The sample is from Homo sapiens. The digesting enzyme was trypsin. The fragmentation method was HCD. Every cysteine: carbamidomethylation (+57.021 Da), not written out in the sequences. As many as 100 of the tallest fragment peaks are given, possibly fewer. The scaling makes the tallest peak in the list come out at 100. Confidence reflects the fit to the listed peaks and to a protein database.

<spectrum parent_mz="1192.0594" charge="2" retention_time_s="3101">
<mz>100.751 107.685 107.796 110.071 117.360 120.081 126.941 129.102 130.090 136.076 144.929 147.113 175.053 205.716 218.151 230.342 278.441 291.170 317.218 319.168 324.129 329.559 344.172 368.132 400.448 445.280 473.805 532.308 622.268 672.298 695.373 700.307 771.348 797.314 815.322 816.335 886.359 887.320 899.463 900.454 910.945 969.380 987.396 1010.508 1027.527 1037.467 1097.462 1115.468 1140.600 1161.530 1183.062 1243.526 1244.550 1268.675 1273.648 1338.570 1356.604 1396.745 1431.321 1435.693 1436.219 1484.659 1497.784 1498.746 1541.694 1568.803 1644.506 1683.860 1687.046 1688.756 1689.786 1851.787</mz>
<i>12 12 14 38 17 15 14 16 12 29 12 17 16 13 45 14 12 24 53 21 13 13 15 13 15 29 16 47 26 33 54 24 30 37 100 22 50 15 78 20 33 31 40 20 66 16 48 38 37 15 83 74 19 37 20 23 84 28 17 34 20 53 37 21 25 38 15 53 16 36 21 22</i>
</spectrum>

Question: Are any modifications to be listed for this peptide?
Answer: Yes. Mods: acetylation on the N-terminus.

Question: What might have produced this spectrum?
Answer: (+42.01)-IYEDHDATQQLQGFYSQVAK (prob. 99%)

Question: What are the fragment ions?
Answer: 815.32 -> b(6); 1356.60 -> b(11); 1183.06 -> prec-H2O^2; 899.46 -> y(8); 1243.53 -> b(10); 1027.53 -> y(9); 695.37 -> y(6); 1484.66 -> b(12); 317.22 -> y(3); 1683.86 -> y(15); 886.36 -> b(7); 1097.46 -> b(9)-H2O; 532.31 -> y(5); 218.15 -> y(2); 987.40 -> b(8); 1568.80 -> y(14); 110.07 -> imm H; 1115.47 -> b(9); 797.31 -> b(6)-H2O; 1140.60 -> y(10); 1497.78 -> y(13); 1268.68 -> y(11); 1688.76 -> b(14); 672.30 -> a(5); 910.95 -> y(16)^2; 969.38 -> b(8)-H2O; 771.35 -> b(13)^2; 445.28 -> y(4); 136.08 -> imm Y; 1396.75 -> y(12); 622.27 -> b(10)^2; 1541.69 -> b(13); 700.31 -> b(5); 291.17 -> a(2); 1338.57 -> b(11)-H2O; 1851.79 -> b(15); 319.17 -> b(2); 1010.51 -> y(9)-NH3; 147.11 -> y(1); 129.10 -> y(1)-H2O; 120.08 -> imm F; 324.13 -> int(HDA)

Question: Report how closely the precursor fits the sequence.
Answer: With a calculated m/z of 1192.0637, the error comes to -3.6 ppm.

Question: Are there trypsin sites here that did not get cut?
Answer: None were missed.